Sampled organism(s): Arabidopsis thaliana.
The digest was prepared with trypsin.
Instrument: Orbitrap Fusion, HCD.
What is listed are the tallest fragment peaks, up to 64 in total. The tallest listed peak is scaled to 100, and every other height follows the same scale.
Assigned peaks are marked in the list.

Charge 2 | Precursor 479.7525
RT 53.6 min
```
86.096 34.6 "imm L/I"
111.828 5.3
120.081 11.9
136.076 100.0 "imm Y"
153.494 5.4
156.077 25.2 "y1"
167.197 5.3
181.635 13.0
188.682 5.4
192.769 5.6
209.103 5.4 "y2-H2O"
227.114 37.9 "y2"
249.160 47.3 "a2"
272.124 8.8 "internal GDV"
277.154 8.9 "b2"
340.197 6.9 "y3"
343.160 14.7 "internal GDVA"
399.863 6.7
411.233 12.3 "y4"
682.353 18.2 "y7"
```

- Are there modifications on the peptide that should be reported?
  No, none to report.

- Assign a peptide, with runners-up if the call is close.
  YLGDVAIAH (confidence 99%)